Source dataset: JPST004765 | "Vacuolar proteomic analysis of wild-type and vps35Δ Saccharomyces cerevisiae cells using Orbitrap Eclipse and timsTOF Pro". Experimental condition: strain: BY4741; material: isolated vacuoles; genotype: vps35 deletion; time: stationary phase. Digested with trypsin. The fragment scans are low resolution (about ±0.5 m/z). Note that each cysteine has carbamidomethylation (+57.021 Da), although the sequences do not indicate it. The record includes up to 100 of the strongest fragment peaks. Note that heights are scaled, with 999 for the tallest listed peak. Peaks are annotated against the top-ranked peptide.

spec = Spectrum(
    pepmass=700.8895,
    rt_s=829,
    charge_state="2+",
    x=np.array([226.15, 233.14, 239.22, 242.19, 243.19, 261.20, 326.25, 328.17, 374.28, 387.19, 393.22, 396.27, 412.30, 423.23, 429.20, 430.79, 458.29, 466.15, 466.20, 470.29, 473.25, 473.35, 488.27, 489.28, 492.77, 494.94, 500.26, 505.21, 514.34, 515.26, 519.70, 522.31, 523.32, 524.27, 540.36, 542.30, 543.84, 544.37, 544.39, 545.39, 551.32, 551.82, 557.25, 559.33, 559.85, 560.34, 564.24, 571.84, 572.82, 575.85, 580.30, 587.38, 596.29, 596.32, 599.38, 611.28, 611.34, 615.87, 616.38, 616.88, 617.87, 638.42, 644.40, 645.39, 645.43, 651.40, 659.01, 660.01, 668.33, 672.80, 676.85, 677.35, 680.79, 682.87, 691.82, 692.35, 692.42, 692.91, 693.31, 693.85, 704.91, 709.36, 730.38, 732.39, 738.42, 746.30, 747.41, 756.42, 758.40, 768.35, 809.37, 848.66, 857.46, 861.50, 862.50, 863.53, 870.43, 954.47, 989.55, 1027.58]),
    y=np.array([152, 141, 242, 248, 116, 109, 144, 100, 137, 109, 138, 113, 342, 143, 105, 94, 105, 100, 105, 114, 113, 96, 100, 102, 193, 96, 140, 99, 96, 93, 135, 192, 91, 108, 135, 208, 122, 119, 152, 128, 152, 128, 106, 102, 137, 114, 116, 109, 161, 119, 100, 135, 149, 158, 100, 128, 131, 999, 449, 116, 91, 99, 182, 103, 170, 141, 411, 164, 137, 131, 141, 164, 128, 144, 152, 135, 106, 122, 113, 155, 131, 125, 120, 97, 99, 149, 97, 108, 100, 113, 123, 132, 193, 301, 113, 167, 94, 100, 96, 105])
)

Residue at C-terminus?
Residue: leucine or isoleucine (L/I).

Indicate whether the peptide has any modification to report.
None to report.

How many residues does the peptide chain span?
The peptide has 13 residues.

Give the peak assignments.
374.28 = y3, 473.25 = y4, 544.39 = y5, 645.43 = y6, 861.50 = y8, 989.55 = y9, 615.87 = y11²⁺, 412.30 = b4, 540.36 = b5, 756.42 = b7, 857.46 = b8, 1027.58 = b10, 242.19 = y2-H2O, 522.31 = b5-H2O, 738.42 = b7-H2O, 691.82 = precursor-H2O²⁺, 862.50 = y8 M+1

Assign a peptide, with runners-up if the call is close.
{"VALQQSETAVNKL": 0.99}

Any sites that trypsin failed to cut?
Missed after K12; count 1.

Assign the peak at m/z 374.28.
It is y3 at m/z 374.28: the last 3 residues (NKL), charge 1+.

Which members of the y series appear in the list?
y3, y4, y5, y6, y8, y9 and y11.